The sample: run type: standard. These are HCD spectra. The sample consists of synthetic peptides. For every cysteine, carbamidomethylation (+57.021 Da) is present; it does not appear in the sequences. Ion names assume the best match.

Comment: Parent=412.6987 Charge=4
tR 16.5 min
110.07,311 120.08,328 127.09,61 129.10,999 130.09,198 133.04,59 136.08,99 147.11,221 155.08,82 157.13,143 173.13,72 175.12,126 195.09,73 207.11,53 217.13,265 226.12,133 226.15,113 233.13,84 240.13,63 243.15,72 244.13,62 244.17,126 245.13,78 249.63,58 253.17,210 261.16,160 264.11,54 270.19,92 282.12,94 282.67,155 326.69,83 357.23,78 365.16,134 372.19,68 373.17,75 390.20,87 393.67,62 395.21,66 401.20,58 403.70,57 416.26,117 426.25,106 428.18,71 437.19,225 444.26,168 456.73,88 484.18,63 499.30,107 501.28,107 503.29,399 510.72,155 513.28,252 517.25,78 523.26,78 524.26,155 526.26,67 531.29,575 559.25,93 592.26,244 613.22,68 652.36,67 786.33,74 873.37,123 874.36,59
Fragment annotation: 110.07 imm H, 120.08 imm F, 127.09 b2-NH3 2+, 129.10 y1-H2O, 130.09 y1-NH3, 147.11 y1, 195.09 int(GH), 217.13 int(PF-CO), 243.15 y2-H2O, 244.13 y2-NH3, 245.13 int(PF), 253.17 b2-NH3, 261.16 y2, 264.11 int(SGH-H2O), 270.19 b2, 282.12 int(SGH), 357.23 b3, 365.16 y6 2+, 372.19 y3-H2O, 373.17 y10 3+, 390.20 y3, 393.67 y7 2+, 416.26 a4, 426.25 b4-H2O, 428.18 y8-H2O 2+, 437.19 y8 2+, 444.26 b4, 503.29 a5, 510.72 y9 2+, 513.28 b5-H2O, 531.29 b5, 559.25 y10 2+, 592.26 y5, 786.33 y7, 873.37 y8
Possible identities:
1) LRSSSPFSGHSDENK (confidence 99%)
Modifications: none | Chemical formula: C68H106N22O26 | Theoretical neutral mass: 1646.7649 Da | Backbone bonds with an ion: 12 of 14 | Precursor neutral mass: 1646.766 Da